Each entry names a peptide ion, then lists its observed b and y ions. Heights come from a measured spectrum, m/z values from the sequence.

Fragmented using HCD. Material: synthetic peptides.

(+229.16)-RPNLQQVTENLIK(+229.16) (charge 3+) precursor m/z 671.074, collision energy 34
376.276[100] <y1>
386.271[8] <b1>
419.758[23] <b5^2+>
483.788[85] <b6^2+>
489.360[92] <y2>
523.326[38] <y7^2+>
533.322[62] <b7^2+>
583.846[46] <b8^2+>
602.444[31] <y3>
648.367[69] <b9^2+>
705.389[85] <b10^2+>
716.487[38] <y4>
761.931[46] <b11^2+>
818.473[15] <b12^2+>
845.529[23] <y5>
946.577[31] <y6>
966.568[23] <b6>

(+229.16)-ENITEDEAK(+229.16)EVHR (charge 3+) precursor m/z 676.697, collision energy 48
175.119[100] <y1>
312.178[15] <y2>
359.213[52] <b1>
411.246[24] <y3>
449.277[1] <y5^2+>
473.256[67] <b2>
484.796[3] <y6^2+>
540.289[5] <y4>
549.317[6] <y7^2+>
586.340[19] <b3>
606.830[2] <y8^2+>
687.387[17] <b4>
744.901[3] <b9^2+>
809.422[2] <b10^2+>
816.430[4] <b5>
897.547[1] <y5>
931.457[19] <b6>
1060.500[5] <b7>
1097.626[2] <y7>
1131.537[5] <b8>
1442.744[1] <y10>

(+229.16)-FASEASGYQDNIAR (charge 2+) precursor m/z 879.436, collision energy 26
175.119[1] <y1>
246.156[1] <y2>
359.240[1] <y3>
377.239[2] <b1>
448.276[1] <b2>
473.283[4] <y4>
535.308[1] <b3>
588.310[1] <y5>
664.350[1] <b4>
691.321[1] <y13^2+>
716.369[1] <y6>
735.387[1] <b5>
822.419[1] <b6>
879.432[100] <y7>
936.453[1] <y8>
1023.485[1] <y9>
1042.504[1] <b8>
1094.522[1] <y10>
1170.563[1] <b9>
1223.565[1] <y11>
1285.590[1] <b10>
1310.597[1] <y12>
1381.634[1] <y13>
1399.633[1] <b11>
1512.717[1] <b12>
1583.754[1] <b13>

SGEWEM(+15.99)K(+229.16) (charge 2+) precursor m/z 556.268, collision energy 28
145.061[9] <b2>
274.103[38] <b3>
376.276[64] <y1>
419.720[100] <y4^2+>
460.183[26] <b4>
484.241[9] <y5^2+>
512.752[5] <y6^2+>
523.311[93] <y2>
589.225[21] <b5>
652.354[95] <y3>
736.261[6] <b6>
838.433[19] <y4>
967.476[2] <y5>

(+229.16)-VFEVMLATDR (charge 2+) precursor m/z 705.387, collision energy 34
175.119[100] <y1>
290.146[4] <y2>
329.239[58] <b1>
391.194[5] <y3>
462.231[8] <y4>
476.307[19] <b2>
575.315[7] <y5>
605.350[34] <b3>
704.418[40] <b4>
706.355[19] <y6>
805.424[24] <y7>
835.459[46] <b5>
934.466[14] <y8>
948.543[26] <b6>
1019.580[17] <b7>
1081.535[57] <y9>
1120.627[3] <b8>
1235.654[28] <b9>

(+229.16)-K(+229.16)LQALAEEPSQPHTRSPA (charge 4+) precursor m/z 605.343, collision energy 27
187.108[5] <y2>
334.677[5] <y6^2+>
383.204[47] <y7^2+>
414.789[5] <b3^2+>
450.308[5] <b4^2+>
506.850[11] <b5^2+>
531.289[11] <y5>
539.275[18] <y10^2+>
542.368[13] <b6^2+>
606.889[32] <b7^2+>
630.028[5] <b13^3+>
668.347[8] <y6>
671.411[100] <b8^2+>
719.937[3] <b9^2+>
744.755[5] <b16^3+>
763.453[13] <b10^2+>
765.400[45] <y7>
827.482[11] <b11^2+>

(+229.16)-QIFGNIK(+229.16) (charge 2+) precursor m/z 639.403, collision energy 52
358.229[100] <b1>
376.276[24] <y1>
471.313[15] <b2>
489.360[5] <y2>
603.403[1] <y3>
618.381[4] <b3>
660.424[3] <y4>
675.403[3] <b4>
789.446[2] <b5>
807.493[1] <y5>

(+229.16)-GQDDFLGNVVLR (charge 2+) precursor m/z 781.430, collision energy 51
175.119[48] <y1>
287.192[14] <b1>
288.203[7] <y2>
415.250[10] <b2>
486.340[2] <y4>
530.277[26] <b3>
645.304[100] <b4>
792.373[31] <b5>
905.457[6] <b6>
917.557[4] <y8>
962.478[7] <b7>
1032.584[1] <y9>
1076.521[5] <b8>

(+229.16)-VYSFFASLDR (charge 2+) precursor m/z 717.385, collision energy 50
175.119[100] <y1>
290.146[7] <y2>
329.239[47] <b1>
403.230[3] <y3>
490.262[3] <y4>
492.302[19] <b2>
579.334[31] <b3>
726.402[16] <b4>
855.436[1] <y7>
873.471[5] <b5>
942.468[1] <y8>
944.508[1] <b6>

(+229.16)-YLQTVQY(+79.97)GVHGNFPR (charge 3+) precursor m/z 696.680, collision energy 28
175.119[50] <y1>
272.172[47] <y2>
364.185[100] <y6^2+>
393.234[13] <b1>
413.720[16] <y7^2+>
419.240[10] <y3>
442.230[31] <y8^2+>
506.318[13] <b2>
533.283[9] <y4>
563.745[30] <y9^2+>
590.305[95] <y5>
627.774[34] <y10^2+>
634.376[29] <b3>
677.309[31] <y11^2+>
727.363[90] <y6>
727.832[12] <y12^2+>
735.424[65] <b4>
749.868[82] <b10^2+>
778.379[16] <b11^2+>
826.432[11] <y7>
834.492[73] <b5>
883.453[35] <y8>
908.935[34] <b13^2+>
962.551[20] <b6>
1126.483[23] <y9>
1262.602[9] <b8>
1361.670[19] <b9>

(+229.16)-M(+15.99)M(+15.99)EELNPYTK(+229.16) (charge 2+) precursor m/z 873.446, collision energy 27
376.276[53] <y1>
377.206[24] <b1>
477.323[35] <y2>
524.241[4] <b2>
640.387[7] <y3>
653.284[7] <b3>
737.440[100] <y4>
782.326[12] <b4>
851.482[38] <y5>
895.410[10] <b5>
964.567[20] <y6>
1009.453[23] <b6>
1093.609[12] <y7>
1222.652[8] <y8>
1269.569[3] <b8>
1369.687[4] <y9>

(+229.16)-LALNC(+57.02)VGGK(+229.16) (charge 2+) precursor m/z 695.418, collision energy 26
343.254[92] <b1>
376.276[18] <y1>
414.291[84] <b2>
432.234[4] <y6^2+>
433.297[17] <y2>
490.319[81] <y3>
527.375[71] <b3>
589.387[37] <y4>
641.418[38] <b4>
749.418[43] <y5>
801.449[38] <b5>
863.461[83] <y6>
900.517[44] <b6>
957.539[15] <b7>
976.545[69] <y7>
1014.560[11] <b8>
1047.582[100] <y8>